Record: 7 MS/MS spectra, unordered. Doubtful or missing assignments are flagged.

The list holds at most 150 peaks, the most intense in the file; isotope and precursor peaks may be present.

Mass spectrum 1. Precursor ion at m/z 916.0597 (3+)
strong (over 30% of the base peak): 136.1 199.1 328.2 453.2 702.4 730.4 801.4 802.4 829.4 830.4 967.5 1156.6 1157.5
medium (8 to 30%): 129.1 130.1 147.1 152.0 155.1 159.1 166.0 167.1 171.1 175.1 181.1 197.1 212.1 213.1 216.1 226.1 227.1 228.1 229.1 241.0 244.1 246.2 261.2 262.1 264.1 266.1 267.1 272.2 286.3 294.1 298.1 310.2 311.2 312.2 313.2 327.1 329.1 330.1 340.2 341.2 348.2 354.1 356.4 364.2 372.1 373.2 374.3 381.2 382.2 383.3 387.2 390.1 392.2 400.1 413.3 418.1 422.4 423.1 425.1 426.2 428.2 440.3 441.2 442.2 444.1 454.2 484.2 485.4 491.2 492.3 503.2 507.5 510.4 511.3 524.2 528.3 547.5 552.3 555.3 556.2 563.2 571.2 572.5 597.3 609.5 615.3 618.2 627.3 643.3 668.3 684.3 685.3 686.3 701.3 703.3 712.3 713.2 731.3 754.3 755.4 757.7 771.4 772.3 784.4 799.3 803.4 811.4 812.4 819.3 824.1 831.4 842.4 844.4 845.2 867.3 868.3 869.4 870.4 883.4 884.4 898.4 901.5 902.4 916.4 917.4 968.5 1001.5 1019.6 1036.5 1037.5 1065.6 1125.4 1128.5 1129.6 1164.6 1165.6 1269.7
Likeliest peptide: RDDGQASVPTEISGTS(+79.97)PVS(+79.97)PNTQDK [0.70] or RDDGQASVPTEIS(+79.97)GTSPVS(+79.97)PNTQDK [0.15] or RDDGQASVPTEISGT(+79.97)SPVS(+79.97)PNTQDK [0.10]
Too few site-determining ions to place the modification firmly.
Precursor neutral mass: 2745.157 Da
Annotation, taking the likeliest candidate: 147.1: y1, 262.1: y2, 390.1: y3, 491.2: y4, 702.4: y6, 869.4: y7, 1065.6: y9, 272.2: b2, 387.2: b3, 444.1: b4, 643.3: b6, 730.4: b7, 829.4: b8, 1156.6: b11, 1269.7: b12, 685.3: y6-NH3, 771.4: y7-H3PO4, 967.5: y9-H3PO4, 426.2: b4-H2O, 801.4: a8, 244.1: a2 or y2-H2O, 811.4: b8-H2O or y15-H3PO4^2, 703.3: y6 M+1, 731.3: b7 M+1, 772.3: y7-H3PO4 M+1, 830.4: b8 M+1

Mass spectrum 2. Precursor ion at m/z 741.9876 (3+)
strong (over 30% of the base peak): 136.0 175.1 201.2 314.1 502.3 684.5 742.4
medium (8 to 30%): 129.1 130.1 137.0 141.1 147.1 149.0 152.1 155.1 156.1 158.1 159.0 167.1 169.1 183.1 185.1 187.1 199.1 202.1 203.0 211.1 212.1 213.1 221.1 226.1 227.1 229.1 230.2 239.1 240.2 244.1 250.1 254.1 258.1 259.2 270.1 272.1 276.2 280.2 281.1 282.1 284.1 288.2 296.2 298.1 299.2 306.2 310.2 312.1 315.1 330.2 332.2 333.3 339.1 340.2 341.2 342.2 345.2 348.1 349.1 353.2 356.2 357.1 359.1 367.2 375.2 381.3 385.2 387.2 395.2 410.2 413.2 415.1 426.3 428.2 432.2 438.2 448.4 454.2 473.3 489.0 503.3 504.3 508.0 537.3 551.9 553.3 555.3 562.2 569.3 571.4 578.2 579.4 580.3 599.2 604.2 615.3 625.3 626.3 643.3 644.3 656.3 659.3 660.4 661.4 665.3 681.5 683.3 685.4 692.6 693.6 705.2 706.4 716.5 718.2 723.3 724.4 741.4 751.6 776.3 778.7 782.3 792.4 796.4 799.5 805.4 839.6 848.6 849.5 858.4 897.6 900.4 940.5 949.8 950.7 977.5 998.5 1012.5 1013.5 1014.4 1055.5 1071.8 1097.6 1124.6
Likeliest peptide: EVCVSGGDHTQLTDLS(+79.97)PEEK [0.98]
Mods: phosphorylation on S16
Molecular formula: C88H143N24O39PS
Precursor error: +0.3 ppm
Precursor neutral mass: 2222.941 Da
Order taken from the database: E1-V2, V4-D14, L15-S16, P17-E18
Annotation: 147.1: y1, 276.2: y2, 502.3: y4, 782.3: y6, 229.1: b2, 332.2: b3, 684.5: y6-H3PO4, 900.4: y8-H3PO4, 1013.5: y9-H3PO4, 314.1: b3-H2O, 201.2: a2, 998.5: y8 or y18^2, 503.3: y4 M+1, 685.4: y6-H3PO4 M+1, 1014.4: y9-H3PO4 M+1

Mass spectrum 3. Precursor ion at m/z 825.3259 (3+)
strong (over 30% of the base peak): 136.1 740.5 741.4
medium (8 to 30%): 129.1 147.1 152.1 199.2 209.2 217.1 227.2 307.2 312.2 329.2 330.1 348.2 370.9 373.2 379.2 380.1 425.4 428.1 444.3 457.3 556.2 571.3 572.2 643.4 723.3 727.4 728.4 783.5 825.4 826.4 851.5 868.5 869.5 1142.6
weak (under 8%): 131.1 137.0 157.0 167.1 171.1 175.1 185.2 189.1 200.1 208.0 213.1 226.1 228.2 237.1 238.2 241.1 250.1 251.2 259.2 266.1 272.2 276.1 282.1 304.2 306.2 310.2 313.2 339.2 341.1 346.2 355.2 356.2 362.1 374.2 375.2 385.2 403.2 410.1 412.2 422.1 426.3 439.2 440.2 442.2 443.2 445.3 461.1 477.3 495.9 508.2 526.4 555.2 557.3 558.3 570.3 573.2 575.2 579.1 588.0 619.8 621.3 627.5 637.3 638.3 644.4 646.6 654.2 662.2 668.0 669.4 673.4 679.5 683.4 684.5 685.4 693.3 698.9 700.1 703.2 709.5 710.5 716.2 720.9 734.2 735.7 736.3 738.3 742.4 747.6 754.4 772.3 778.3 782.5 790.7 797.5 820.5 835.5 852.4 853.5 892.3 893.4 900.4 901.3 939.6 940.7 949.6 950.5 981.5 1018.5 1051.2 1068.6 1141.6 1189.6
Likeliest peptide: SEEDNYNES(+79.97)EEEAQPSVQGPR [0.95]
Mods: phosphorylation on S9
Molecular formula: C96H145N28O47P
Precursor error: +0.2 ppm
Precursor neutral mass: 2472.956 Da
Order taken from the database: S1-E2, N5-Y6, N7-E11
Annotation: 175.1: y1, 272.2: y2, 329.2: y3, 457.3: y4, 556.2: y5, 643.4: y6, 740.5: y7, 370.9: y7^2, 868.5: y8, 939.6: y9, 1068.6: y10, 217.1: b2, 346.2: b3, 461.1: b4, 738.3: b6, 312.2: y3-NH3, 851.5: y8-NH3, 199.2: b2-H2O, 189.1: a2, 136.1: immonium Y, 644.4: y6 M+1, 741.4: y7 M+1, 869.5: y8 M+1

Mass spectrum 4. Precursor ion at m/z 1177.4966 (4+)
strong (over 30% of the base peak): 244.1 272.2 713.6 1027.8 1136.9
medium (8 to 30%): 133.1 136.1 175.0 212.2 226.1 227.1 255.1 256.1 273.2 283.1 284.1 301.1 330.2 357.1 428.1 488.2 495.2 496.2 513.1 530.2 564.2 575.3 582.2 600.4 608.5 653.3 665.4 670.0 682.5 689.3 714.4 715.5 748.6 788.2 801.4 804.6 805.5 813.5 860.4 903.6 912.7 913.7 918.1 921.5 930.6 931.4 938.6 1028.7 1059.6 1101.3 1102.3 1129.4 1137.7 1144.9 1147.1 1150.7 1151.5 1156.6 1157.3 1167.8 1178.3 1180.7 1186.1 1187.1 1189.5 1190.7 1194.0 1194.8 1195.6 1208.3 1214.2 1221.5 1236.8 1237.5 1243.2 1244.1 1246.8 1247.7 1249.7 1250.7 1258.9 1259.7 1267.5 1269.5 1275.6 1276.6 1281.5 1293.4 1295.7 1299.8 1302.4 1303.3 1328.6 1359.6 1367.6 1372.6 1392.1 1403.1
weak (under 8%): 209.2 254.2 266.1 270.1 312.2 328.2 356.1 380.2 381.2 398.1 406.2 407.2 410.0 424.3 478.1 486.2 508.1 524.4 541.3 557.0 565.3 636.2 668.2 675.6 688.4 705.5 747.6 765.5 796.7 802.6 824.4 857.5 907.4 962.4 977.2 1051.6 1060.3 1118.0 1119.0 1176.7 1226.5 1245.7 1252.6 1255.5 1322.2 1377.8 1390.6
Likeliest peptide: DQGNDS(+79.97)AS(+79.97)TAPRSTEESLSEDAFTESELS(+79.97)PIREELLSSEPR [0.20] or DQGNDS(+79.97)AST(+79.97)APRSTEESLSEDAFTESELS(+79.97)PIREELLSSEPR [0.20] or DQGNDS(+79.97)ASTAPRS(+79.97)TEESLSEDAFTESELS(+79.97)PIREELLSSEPR [0.10] or DQGNDS(+79.97)ASTAPRSTEES(+79.97)LSEDAFTESELS(+79.97)PIREELLSSEPR [0.10] or none of these [0.40]
Too few site-determining ions to place the modification firmly.
Precursor neutral mass: 4705.957 Da
Annotation, taking the likeliest candidate: 175.0: y1, 272.2: y2, 488.2: y4, 575.3: y5, 688.4: y6, 801.4: y7, 930.6: y8, 1059.6: y9, 1328.6: y11, 713.6: y12^2, 1243.2: y21^2, 244.1: b2, 301.1: b3, 530.2: b5, 254.2: y2-H2O, 977.2: y17-H3PO4^2, 1027.8: y18-H3PO4^2, 1136.9: y20-H3PO4^2, 226.1: b2-H2O, 284.1: b3-NH3, 398.1: b4-NH3, 513.1: b5-NH3, 918.1: y15^2 or b8-NH3

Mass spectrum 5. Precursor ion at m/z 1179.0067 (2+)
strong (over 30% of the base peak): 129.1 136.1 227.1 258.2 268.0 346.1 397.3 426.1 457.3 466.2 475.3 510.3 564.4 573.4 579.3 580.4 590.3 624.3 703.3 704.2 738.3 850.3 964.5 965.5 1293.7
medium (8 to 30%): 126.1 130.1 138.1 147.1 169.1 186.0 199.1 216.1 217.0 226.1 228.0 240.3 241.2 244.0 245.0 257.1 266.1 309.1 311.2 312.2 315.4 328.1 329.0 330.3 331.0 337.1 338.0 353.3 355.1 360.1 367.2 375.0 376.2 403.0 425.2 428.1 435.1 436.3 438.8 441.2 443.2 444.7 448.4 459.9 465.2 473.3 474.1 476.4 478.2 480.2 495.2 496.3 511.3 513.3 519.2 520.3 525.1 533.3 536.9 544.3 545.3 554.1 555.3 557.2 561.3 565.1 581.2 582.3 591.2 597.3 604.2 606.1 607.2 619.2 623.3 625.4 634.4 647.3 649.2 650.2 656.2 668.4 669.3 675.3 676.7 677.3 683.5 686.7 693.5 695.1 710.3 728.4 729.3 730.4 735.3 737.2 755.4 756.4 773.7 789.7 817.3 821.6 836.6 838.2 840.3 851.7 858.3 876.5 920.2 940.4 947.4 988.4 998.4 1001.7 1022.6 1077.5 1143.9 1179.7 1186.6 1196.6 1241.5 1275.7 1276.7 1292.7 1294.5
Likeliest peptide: unidentified
Precursor neutral mass: 2355.999 Da

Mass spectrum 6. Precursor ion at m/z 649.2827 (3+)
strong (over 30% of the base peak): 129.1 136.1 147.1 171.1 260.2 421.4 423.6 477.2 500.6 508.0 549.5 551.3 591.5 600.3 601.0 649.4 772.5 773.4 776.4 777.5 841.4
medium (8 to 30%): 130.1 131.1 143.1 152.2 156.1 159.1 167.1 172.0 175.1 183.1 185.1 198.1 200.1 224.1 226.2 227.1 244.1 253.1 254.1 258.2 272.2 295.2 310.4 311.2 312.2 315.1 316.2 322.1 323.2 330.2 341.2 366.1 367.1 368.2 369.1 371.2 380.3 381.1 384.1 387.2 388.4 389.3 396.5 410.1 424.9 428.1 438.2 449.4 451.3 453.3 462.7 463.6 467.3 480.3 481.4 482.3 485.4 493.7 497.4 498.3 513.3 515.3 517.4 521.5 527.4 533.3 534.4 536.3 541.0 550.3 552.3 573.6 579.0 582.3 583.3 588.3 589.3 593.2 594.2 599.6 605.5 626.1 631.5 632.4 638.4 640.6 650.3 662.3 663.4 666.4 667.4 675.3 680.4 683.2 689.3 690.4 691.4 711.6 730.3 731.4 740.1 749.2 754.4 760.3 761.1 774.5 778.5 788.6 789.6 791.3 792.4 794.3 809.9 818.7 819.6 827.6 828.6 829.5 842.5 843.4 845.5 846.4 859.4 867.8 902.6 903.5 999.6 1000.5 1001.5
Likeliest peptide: LGTGGGGS(+79.97)PDKS(+79.97)PSAQELK [0.55] or LGT(+79.97)GGGGS(+79.97)PDKSPSAQELK [0.35] or LGT(+79.97)GGGGSPDKS(+79.97)PSAQELK [0.10]
Too few site-determining ions to place the modification firmly.
Precursor neutral mass: 1944.826 Da
Annotation, taking the likeliest candidate: 147.1: y1, 260.2: y2, 389.3: y3, 588.3: y5, 675.3: y6, 772.5: y7, 640.6: y11^2, 171.1: b2, 272.2: b3, 667.4: b8, 129.1: y1-H2O, 754.4: y7-H2O, 841.4: y8-H3PO4, 311.2: b4-H2O, 143.1: a2, 591.5: y11-H3PO4^2 or y10^2, 773.4: y7 M+1, 842.5: y8-H3PO4 M+1

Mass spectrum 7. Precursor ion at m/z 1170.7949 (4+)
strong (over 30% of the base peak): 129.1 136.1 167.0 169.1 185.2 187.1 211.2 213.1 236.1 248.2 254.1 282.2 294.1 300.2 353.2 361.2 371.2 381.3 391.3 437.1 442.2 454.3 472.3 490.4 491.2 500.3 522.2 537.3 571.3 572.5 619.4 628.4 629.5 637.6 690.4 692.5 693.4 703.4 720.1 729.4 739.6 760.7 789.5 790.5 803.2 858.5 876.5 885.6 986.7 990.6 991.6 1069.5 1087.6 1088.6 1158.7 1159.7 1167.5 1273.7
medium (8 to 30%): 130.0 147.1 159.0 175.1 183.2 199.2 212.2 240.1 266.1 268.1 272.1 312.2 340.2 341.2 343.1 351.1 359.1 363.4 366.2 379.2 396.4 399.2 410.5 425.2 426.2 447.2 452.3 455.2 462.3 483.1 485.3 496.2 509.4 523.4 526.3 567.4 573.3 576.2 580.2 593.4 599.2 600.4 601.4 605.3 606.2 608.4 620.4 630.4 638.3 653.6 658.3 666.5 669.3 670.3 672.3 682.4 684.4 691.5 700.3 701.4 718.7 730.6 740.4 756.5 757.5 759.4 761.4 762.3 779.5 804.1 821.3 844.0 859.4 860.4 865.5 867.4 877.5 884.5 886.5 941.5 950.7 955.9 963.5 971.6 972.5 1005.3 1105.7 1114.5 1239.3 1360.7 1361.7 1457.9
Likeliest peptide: GEDS(+79.97)AEES(+79.97)DGKPAIVAPPPVVEAVSNPSSVFPSDATTEQGPILTK [0.60] or GEDS(+79.97)AEESDGKPAIVAPPPVVEAVS(+79.97)NPSSVFPSDATTEQGPILTK [0.10] or GEDS(+79.97)AEESDGKPAIVAPPPVVEAVSNPS(+79.97)SVFPSDATTEQGPILTK [0.10] or GEDS(+79.97)AEESDGKPAIVAPPPVVEAVSNPSS(+79.97)VFPSDATTEQGPILTK [0.05]
Too few site-determining ions to place the modification firmly.
Precursor neutral mass: 4679.150 Da
Annotation, taking the likeliest candidate: 147.1: y1, 248.2: y2, 361.2: y3, 571.3: y5, 628.4: y6, 756.5: y7, 885.6: y8, 986.7: y9, 1087.6: y10, 1158.7: y11, 1273.7: y12, 1360.7: y13, 1457.9: y14, 187.1: b2, 669.3: b6, 129.1: y1-H2O, 371.2: b4-H3PO4, 442.2: b5-H3PO4, 700.3: b7-H3PO4, 629.5: y6 M+1, 886.5: y8 M+1, 1088.6: y10 M+1, 1159.7: y11 M+1, 1361.7: y13 M+1

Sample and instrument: The sample material stems from Mus musculus. Acquisition instrument: Orbitrap Fusion Lumos. Fragment masses are of low resolution, good to about 0.5 m/z.